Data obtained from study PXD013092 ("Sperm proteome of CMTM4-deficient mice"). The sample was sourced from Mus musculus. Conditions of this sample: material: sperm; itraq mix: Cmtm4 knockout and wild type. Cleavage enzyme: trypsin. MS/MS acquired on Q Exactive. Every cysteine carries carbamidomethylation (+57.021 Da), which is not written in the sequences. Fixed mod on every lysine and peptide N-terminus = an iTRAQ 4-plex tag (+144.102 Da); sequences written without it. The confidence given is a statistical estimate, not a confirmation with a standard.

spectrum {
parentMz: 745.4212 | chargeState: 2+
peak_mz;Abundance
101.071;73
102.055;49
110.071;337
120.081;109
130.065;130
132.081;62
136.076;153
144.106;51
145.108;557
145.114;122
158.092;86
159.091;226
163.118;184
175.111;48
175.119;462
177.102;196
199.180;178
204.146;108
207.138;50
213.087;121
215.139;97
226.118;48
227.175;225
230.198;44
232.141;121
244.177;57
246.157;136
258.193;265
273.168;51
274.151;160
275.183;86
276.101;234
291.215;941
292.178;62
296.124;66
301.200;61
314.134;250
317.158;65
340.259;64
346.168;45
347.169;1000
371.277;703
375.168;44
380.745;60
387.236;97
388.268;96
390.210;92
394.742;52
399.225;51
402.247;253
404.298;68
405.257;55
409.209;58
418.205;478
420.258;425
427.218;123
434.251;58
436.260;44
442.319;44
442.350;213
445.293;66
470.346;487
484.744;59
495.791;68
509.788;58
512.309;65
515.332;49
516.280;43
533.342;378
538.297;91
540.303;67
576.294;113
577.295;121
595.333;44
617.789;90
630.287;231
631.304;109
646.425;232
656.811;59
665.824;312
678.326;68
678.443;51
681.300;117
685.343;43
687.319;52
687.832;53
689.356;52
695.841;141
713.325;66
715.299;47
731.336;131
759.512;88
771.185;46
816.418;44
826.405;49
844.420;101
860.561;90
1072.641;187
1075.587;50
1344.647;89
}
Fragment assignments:
  291.215 y1
  420.258 y2
  533.342 y3
  646.425 y4
  759.512 y5
  860.561 y6
  1072.641 y8
  232.141 b1
  347.169 b2
  418.205 b3
  630.287 b5
  731.336 b6
  844.420 b7
  402.247 y2-H2O
  515.332 y3-H2O
  713.325 b6-H2O
  826.405 b7-H2O
  204.146 a1
  390.210 a3
  816.418 a7
  296.124 internal PDT-H2O
  314.134 internal PDT
  340.259 internal LLL
  427.218 internal PDTL
  540.303 internal PDTLL
  102.055 Imm-E
  145.108 whole tag
Sequence: SDAPDTLLLEK
Estimated confidence: 99%
Molecular formula: C60[13C]6H112N14[15N]2O22; Precursor error: -0.0 ppm; Explained intensity: 42%; Bond coverage: 9 of 10; Observed mass: 1488.828 Da; Order taken from the database: P4-D5